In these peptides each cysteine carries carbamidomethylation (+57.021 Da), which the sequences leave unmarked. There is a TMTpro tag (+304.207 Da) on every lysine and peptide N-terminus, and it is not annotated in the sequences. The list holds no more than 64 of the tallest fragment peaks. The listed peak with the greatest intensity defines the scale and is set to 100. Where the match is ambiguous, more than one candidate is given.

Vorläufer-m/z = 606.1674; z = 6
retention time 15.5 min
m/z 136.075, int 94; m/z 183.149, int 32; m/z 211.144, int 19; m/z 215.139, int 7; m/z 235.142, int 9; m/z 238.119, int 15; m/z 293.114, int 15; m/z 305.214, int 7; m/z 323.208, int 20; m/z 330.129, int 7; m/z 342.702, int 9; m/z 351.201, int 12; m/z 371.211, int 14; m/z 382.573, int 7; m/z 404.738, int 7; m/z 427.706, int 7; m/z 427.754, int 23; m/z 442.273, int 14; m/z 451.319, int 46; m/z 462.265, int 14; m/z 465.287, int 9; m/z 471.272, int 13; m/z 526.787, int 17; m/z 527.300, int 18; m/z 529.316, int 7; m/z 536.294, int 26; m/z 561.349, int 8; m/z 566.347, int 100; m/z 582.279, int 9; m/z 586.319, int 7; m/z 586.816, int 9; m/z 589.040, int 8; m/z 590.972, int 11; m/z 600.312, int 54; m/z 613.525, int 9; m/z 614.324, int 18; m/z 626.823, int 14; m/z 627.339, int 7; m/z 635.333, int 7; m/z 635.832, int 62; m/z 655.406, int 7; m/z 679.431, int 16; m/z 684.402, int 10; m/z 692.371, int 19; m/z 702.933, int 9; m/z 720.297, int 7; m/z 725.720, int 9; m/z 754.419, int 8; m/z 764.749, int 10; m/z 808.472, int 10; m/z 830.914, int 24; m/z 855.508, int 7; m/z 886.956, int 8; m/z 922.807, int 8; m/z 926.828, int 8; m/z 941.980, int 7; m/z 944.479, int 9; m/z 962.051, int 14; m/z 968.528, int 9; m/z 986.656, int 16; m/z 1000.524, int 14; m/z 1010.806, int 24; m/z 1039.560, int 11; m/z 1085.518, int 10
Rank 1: HLEGLSEEAIMELNLPTGIPIVYELDK
Posterior probability: 90%
Other contenders: none found
Chemical formula: C152[13C]14H269N33[15N]4O50S
Mass error: -3.0 ppm
Intensity explained: 59%
Cleavages seen: 12 of 26
Protein's organism: Homo sapiens
Neutral mass: 3630.961 Da
Order not fixed by the main ion series: L2-E3, M11-Y23
Annotated peaks:
136.08: Imm-Y
183.15: int(LP-28)
211.14: int(LP)
293.11: int(YE)
305.21: whole tag
330.13: int(EEA)
342.70: b3^2
371.21: b4^2
404.74: y4^2
427.75: b5^2
442.27: b1
451.32: y1
462.27: b6-18^2
471.27: b6^2
526.79: b7-18^2
527.30: y6-17^2
566.35: y2
600.31: b8^2
626.82: b9-18^2
635.83: b9^2
679.43: y3
684.40: b3
692.37: b10^2
808.47: y4

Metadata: Sample organism: Homo sapiens. Recorded for this sample: run type: fraction series; material: spinal cord tissue; extract: high-pH reversed-phase peptide fraction; fraction: 86. The proteins were cleaved with trypsin. MS instrument: Orbitrap Astral | fragmentation: HCD.